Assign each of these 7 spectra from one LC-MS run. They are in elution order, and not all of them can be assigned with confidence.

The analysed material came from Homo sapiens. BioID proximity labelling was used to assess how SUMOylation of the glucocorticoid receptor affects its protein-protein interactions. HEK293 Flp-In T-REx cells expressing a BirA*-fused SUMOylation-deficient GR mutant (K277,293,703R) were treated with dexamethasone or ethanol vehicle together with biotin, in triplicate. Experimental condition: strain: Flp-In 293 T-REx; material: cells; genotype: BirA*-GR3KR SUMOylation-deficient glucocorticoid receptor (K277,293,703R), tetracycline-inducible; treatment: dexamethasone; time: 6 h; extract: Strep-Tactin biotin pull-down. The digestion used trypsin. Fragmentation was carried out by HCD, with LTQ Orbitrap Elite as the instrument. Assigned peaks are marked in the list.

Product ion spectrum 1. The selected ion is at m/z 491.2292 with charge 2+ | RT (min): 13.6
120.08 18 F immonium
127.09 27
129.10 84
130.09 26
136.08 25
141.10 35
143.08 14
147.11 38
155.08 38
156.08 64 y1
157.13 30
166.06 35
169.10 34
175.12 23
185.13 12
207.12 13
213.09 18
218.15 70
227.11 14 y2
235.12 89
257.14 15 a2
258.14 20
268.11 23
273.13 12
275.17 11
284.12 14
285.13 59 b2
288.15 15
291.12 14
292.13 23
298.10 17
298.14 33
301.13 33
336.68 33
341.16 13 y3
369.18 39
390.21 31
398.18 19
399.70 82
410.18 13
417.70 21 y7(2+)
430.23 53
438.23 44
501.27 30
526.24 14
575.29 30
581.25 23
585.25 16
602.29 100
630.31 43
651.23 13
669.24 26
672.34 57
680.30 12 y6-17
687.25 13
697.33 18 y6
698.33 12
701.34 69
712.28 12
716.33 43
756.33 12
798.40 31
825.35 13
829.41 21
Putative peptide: FHNELNAH
Confidence: 0.80

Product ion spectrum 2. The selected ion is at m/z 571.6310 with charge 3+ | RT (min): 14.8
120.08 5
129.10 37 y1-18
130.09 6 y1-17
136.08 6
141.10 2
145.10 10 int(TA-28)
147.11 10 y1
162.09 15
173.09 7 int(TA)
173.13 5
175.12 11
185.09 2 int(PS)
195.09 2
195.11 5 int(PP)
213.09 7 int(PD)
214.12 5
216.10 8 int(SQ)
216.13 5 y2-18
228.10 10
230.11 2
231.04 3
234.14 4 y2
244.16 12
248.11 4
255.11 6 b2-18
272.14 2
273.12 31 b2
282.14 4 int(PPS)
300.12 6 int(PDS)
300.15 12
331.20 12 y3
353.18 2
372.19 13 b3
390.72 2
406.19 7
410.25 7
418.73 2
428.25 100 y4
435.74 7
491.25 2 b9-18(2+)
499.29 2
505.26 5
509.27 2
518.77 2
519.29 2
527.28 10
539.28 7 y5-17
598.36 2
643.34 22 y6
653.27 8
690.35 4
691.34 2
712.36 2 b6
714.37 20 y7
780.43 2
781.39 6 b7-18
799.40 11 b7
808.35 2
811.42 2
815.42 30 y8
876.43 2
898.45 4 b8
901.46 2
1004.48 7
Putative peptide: (+57.02)-SQVKPDSVTASQPPSK
Confidence: 0.75

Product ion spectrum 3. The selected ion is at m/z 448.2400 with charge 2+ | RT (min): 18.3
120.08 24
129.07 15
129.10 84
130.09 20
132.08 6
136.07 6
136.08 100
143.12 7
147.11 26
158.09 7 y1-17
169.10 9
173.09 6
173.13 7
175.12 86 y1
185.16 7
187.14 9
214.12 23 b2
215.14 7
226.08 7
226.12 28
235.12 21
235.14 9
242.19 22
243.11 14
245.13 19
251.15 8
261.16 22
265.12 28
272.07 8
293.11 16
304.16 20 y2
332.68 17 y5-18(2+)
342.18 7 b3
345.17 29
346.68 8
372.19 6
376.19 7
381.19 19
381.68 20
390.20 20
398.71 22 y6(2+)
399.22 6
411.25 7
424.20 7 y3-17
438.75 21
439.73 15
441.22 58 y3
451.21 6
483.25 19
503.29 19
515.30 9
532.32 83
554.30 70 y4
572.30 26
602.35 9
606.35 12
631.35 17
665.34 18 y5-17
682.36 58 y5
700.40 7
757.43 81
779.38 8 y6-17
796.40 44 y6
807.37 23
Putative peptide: VNQLHER
Confidence: 0.99
PTMs: none
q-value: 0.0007
Source protein: Methylcrotonoyl-CoA carboxylase beta chain, mitochondrial (MCCC2, Q9HCC0)
Location: 53-59
Taxon: Homo sapiens
Termini: one end was not made by the enzyme
Residues the ladder does not order: none

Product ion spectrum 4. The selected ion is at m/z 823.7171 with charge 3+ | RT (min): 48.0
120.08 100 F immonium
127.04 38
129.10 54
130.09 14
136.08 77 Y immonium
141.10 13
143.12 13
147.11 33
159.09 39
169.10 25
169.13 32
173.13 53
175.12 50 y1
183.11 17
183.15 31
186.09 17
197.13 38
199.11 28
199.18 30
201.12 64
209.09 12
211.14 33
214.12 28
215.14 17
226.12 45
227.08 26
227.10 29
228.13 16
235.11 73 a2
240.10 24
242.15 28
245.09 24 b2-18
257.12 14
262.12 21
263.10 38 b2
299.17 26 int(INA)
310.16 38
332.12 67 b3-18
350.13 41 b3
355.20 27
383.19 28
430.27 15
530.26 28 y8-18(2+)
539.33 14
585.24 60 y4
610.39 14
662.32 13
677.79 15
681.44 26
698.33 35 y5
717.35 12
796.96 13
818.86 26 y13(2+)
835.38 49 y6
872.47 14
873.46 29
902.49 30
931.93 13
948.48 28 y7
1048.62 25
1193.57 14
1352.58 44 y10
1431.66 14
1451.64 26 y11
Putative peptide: DFSLQQINAVC(+57.02)DELHIYC(+57.02)SR with an M+1 precursor
Confidence: 0.98
PTMs: carbamidomethylation on C11 and carbamidomethylation on C18
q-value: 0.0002
Source protein: Ski oncogene (SKI, P12755)
Location: 133-152
Taxon: Homo sapiens
Residues the ladder does not order: D1-F2, L4-I7, N8-A9, C11-E13, Y17-S19

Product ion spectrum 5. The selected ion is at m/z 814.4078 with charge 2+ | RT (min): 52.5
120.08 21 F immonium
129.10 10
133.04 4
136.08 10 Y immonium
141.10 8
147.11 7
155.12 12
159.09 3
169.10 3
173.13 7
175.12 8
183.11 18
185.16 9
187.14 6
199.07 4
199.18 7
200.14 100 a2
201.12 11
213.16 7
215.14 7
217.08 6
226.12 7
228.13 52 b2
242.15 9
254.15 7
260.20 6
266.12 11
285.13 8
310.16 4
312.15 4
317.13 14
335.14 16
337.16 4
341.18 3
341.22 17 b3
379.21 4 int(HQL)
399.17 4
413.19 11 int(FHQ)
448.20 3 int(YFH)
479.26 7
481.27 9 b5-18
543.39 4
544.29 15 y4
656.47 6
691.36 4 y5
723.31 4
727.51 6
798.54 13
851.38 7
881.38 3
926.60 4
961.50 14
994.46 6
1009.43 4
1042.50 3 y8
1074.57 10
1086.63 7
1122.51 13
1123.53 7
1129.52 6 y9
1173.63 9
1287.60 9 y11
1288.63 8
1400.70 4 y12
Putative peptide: NILSASSTYFHQLF
Confidence: 0.80

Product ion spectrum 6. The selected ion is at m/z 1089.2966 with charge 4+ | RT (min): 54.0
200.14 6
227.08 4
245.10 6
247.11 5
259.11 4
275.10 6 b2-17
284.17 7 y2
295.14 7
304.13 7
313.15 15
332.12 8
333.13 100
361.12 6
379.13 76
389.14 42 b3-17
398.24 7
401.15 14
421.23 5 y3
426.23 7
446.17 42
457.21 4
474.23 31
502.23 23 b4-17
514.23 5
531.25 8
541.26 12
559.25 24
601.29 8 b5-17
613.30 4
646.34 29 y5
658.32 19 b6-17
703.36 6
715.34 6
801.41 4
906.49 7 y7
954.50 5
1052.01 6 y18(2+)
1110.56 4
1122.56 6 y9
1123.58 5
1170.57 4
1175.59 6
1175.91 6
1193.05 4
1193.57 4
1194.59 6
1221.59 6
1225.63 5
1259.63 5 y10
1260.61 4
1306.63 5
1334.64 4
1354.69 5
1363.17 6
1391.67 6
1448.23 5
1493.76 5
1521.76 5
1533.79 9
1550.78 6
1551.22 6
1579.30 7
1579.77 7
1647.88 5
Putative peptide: QYNIVGLHTNIDFLLNLSGHPEFEAGNVHTDFIPQHHK with an M+2 precursor
Confidence: 0.40
Runners-up: QYNIVGLHTNIDFLLN(+0.98)LSGHPEFEAGNVHTDFIPQHHK with an M+1 precursor (0.10); QYNIVGLHTNIDFLLNLSGHPEFEAGN(+0.98)VHTDFIPQHHK with an M+1 precursor (0.10)

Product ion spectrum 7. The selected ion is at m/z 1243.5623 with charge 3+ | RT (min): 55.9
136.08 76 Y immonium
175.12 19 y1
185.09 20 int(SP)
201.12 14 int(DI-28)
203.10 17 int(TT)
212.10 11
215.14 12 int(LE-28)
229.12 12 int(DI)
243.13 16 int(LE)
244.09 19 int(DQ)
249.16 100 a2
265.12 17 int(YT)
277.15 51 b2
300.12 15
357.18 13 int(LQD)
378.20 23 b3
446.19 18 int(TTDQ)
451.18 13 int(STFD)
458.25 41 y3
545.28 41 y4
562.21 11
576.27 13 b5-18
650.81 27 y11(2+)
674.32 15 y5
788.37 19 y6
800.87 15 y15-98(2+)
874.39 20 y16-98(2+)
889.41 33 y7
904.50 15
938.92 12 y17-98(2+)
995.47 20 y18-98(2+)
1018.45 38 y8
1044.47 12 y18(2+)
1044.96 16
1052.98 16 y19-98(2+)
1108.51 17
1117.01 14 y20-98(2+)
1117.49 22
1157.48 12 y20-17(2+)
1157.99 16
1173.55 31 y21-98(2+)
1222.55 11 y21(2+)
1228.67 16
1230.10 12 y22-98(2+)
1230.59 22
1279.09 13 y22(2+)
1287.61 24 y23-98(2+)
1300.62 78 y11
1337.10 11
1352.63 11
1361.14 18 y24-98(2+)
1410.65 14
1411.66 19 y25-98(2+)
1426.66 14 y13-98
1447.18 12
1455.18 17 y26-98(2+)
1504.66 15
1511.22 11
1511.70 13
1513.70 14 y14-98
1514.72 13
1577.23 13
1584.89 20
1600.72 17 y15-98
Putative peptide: LYTTDQSTFDILQDLEFSSGS(+79.97)PGKETNESPWR
Confidence: 0.90
Runners-up: LYTTDQSTFDILQDLEFSS(+79.97)GSPGKETNESPWR (0.05)
PTMs: phosphorylation on S21
Source protein: Glucocorticoid receptor (NR3C1, P04150)
Location: 183-214
Taxon: Homo sapiens
Residues the ladder does not order: L1-Y2, T4-D10, L12-D14, L15-S21, P22-K24, P30-W31